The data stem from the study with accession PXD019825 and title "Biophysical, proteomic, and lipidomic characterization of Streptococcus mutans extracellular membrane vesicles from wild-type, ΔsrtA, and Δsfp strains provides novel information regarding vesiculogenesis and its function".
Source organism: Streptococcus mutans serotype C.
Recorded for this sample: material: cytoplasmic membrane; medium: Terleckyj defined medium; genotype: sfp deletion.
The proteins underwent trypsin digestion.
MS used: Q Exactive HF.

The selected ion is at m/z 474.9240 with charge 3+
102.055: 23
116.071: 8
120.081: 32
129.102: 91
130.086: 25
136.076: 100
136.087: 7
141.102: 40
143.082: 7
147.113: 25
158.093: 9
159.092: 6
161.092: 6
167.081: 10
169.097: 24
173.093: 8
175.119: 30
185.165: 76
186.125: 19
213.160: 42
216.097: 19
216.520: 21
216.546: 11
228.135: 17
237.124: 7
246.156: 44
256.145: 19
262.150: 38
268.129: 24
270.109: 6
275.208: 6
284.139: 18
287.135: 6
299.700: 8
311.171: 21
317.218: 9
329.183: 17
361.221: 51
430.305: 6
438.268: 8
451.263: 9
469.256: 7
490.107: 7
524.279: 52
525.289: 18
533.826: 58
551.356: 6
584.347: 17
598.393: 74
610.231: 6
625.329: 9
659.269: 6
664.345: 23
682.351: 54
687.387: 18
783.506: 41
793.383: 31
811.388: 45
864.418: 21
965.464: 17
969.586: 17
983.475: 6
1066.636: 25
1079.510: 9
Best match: LVINTAEGTYVSR 99%
Mods: none
Calculated mass: 1421.7514 Da
Matched intensity: 48%
Cleavages seen: 9 of 12
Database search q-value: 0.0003
Protein: Elongation factor P (efp, Q8DSE7)
Residues: 173-185
Species: Streptococcus mutans
Precursor neutral mass: 1421.750 Da
Peaks accounted for: 175.119 (y1); 262.150 (y2); 361.221 (y3); 524.279 (y4); 625.329 (y5); 682.351 (y6); 811.388 (y7); 983.475 (y9); 213.160 (b2); 158.093 (y1-NH3); 664.345 (y6-H2O); 793.383 (y7-H2O); 864.418 (y8-H2O); 965.464 (y9-H2O); 1079.510 (y10-H2O); 185.165 (a2); 173.093 (TA internal); 216.097 (NT internal); 228.135 (IN internal); 287.135 (NTA internal); 311.171 (INT-H2O internal); 329.183 (INT internal); 102.055 (imm E); 136.076 (imm Y)
Likely also present: APSTPWGKPALGLK, 3+, precursor 474.94. Ions: 147.113 (y1); 169.097 (b2); 317.218 (y3); 598.393 (y6); 783.506 (y8); 969.586 (y9); 1066.636 (y10)